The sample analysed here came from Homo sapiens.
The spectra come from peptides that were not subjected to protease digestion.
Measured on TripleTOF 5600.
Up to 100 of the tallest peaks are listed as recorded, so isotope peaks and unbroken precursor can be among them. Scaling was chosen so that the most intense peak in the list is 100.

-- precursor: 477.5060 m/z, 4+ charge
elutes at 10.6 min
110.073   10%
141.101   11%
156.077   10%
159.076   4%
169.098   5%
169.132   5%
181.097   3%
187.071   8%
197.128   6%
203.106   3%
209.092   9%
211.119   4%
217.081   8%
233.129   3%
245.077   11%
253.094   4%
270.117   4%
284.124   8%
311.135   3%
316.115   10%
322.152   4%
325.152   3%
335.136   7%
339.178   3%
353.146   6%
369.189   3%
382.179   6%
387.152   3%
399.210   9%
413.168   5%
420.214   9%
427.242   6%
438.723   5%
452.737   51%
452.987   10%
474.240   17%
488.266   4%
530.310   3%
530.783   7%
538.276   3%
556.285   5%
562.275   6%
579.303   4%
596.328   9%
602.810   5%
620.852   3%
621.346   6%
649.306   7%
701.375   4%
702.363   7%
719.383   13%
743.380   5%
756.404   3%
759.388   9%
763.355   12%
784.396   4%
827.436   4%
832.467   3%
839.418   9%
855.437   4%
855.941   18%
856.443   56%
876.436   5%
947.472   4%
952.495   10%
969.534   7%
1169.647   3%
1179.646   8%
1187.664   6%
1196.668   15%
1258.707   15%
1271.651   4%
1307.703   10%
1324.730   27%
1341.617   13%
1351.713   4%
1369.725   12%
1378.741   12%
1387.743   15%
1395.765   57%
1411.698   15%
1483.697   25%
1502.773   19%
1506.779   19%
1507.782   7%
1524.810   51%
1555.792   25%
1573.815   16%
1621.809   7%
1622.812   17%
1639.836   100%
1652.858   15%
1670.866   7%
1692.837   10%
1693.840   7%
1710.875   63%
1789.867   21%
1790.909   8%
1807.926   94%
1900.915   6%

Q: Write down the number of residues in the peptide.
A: 17 residues in total.

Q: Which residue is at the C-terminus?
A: Residue: histidine (H).

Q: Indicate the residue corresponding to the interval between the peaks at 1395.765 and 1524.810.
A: The separation is 129.045, consistent with glutamate (E) at residue mass 129.043.

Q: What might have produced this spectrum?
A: VPADEAQARIPYARVNH, probability 0.99

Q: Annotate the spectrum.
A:
156.077,y1 +H
270.117,y2 +N
369.189,y3 +V
596.328,y5 +AR
759.388,y6 +Y
856.443,y7 +P
969.534,y8 +I
1196.668,y10 +AR
1324.730,y11 +Q
1395.765,y12 +A
1524.810,y13 +E
1639.836,y14 +D
1710.875,y15 +A
855.941,y15++
1807.926,y16 +P
452.737,y16++++
197.128,b2 +VP
253.094,y2-NH3
579.303,y5-NH3
839.418,y7-NH3
420.214,y7-NH3++
952.495,y8-NH3
1179.646,y10-NH3
1307.703,y11-NH3
1378.741,y12-NH3
1621.809,y14-H2O
1622.812,y14-NH3
1790.909,y16-NH3
169.132,a2
141.101,internal PA-CO
159.076,internal AD-CO
169.098,internal PA
187.071,internal AD
217.081,internal DE-CO
245.077,internal DE
316.115,internal ADE
387.152,internal ADEA
413.168,internal PADE
427.242,internal AQAR
488.266,internal PYAR
530.310,internal RIPY
701.375,internal PYARVN
110.073,imm H
452.987,y16++++ isotope
Likely also present: EPGSIALNSYHSR/3 at m/z 477.58, with b3 284.124, y3 399.210, y4 562.275, y5 649.306, y6 763.355, y7 876.436, y8 947.472